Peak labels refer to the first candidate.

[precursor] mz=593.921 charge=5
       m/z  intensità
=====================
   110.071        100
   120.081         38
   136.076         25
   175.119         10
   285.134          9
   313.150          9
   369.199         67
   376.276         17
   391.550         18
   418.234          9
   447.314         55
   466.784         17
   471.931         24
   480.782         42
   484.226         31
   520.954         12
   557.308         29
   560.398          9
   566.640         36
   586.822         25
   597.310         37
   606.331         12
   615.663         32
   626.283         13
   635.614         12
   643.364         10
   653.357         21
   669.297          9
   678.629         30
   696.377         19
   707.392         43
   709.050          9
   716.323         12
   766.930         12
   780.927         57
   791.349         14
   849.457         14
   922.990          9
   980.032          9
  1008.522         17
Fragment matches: 175.12 [y1]; 369.20 [y3]; 484.23 [y4]; 597.31 [y5]; 696.38 [y6]; 1008.52 [y9]; 480.78 [b7++]; 586.82 [b9++]; 391.55 [b9+++]; 643.36 [b10++]; 707.39 [b11++]; 471.93 [b11+++]; 780.93 [b12++]; 520.95 [b12+++]; 849.46 [b13++]; 566.64 [b13+++]; 922.99 [b14++]; 615.66 [b14+++]; 653.36 [b15+++]; 285.13 [int FH]; 313.15 [int PSQ]; 110.07 [H immonium]; 120.08 [F immonium]
Proposed peptide: [TMT6plex]-SRPGVPHPDIQFHFLPSQVIDHGR
Match probability: 99%
Lower-ranked matches: n/a
Chemical formula: C132[13C]4H206N39[15N]O35; Calculated mass: 2964.5674 Da; Bond coverage: 13 of 23; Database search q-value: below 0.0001; From protein: Choline dehydrogenase, mitochondrial (Chdh, Q8BJ64); Residues: 391-414; Taxon: Mus musculus; Precursor neutral mass: 2964.569 Da; Stretches of unproven order: S1-H7, P8-D9, P16-Q18, H22-G23

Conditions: The biological material was derived from Mus musculus. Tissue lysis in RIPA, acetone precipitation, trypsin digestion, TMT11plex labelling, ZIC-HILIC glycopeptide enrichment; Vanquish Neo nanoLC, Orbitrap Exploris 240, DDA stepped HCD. Recorded for this sample: strain: C57BL/6N; sex: male and female mixed in TMT set. Digest: trypsin. These are HCD spectra acquired on Orbitrap Exploris 240.